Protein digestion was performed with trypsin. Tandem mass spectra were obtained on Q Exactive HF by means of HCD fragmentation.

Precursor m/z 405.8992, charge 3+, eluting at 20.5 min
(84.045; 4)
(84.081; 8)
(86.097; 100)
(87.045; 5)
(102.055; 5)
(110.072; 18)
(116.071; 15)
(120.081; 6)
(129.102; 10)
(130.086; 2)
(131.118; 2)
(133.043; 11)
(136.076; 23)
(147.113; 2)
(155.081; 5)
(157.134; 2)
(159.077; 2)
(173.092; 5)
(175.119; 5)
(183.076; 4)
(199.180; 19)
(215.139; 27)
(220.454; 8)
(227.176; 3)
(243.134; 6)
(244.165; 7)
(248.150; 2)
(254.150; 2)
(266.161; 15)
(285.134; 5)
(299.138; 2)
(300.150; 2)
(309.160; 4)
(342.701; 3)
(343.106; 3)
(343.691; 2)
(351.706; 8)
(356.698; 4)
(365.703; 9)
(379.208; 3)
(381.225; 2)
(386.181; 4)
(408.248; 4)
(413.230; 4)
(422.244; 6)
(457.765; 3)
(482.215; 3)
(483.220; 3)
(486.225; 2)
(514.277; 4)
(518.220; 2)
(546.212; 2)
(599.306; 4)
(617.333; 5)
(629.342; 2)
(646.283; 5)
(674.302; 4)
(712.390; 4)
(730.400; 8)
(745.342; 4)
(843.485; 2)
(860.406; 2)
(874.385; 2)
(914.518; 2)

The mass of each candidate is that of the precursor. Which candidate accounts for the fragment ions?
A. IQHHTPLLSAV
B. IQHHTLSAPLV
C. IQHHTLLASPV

Candidate C, IQHHTLLASPV. Matches among the b and y ions: 2 for A, 4 for B and 9 for C.

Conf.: firm
Labelled peaks: 86.097 = imm(L/I), 215.139 = y2, 199.180 = int. LL-CO, 110.072 = imm(H), 365.703 = b6 2+, 730.400 = b6, 422.244 = b7 2+, 712.390 = b6-H2O, 356.698 = b6-H2O 2+, 309.160 = b5 2+, 599.306 = b5-H2O, 84.045 = imm(Q-NH3), 227.176 = int. LL, 457.765 = b8 2+, 379.208 = b3, 159.077 = int. AS, 843.485 = b7, 914.518 = b8